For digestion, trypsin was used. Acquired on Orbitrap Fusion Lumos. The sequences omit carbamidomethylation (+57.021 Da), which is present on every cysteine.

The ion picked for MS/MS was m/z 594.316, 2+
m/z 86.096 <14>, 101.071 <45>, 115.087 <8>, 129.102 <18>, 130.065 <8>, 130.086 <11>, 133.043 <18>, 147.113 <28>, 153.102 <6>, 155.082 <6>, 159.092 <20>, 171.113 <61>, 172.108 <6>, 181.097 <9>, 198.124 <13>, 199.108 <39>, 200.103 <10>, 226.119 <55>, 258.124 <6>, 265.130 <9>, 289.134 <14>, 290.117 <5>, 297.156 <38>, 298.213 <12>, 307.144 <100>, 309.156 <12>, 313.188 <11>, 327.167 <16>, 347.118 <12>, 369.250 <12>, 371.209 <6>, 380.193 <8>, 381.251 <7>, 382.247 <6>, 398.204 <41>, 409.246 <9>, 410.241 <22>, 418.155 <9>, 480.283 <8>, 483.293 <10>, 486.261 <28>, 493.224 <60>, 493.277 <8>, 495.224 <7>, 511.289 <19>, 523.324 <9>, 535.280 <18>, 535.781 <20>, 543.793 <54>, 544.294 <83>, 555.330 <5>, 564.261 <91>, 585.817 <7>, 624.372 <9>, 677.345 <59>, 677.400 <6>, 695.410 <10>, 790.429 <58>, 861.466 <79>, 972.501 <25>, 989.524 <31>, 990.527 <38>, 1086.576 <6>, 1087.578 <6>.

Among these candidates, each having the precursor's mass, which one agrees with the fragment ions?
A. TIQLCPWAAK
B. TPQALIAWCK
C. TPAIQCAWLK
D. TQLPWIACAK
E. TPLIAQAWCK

Choose B, TPQALIAWCK. Per candidate, the matched b and y ions number 3 for A, 16 for B, 7 for C, 3 for D and 10 for E.

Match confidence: very high, 99%
Ion assignments:
147.113 y1
307.144 y2
493.224 y3
564.261 y4
677.345 y5
790.429 y6
861.466 y7
989.524 y8
1086.576 y9
543.793 y9²⁺
199.108 b2
327.167 b3
398.204 b4
511.289 b5
624.372 b6
695.410 b7
129.102 y1-H2O
130.086 y1-NH3
289.134 y2-H2O
290.117 y2-NH3
972.501 y8-NH3
535.280 y9-NH3²⁺
181.097 b2-H2O
309.156 b3-H2O
380.193 b4-H2O
493.277 b5-H2O
677.400 b7-H2O
171.113 a2
483.293 a5
172.108 internal QA-CO
198.124 internal PQ-CO
200.103 internal QA
226.119 internal PQ
258.124 internal AW
297.156 internal PQA
298.213 internal ALI
313.188 internal QAL
347.118 internal WC
369.250 internal ALIA
371.209 internal IAW
410.241 internal PQAL
418.155 internal AWC
523.324 internal PQALI
86.096 immonium L/I
101.071 immonium Q
133.043 immonium C(cam)
159.092 immonium W
535.781 y9-NH3²⁺ isotope
990.527 y8 isotope
1087.578 y9 isotope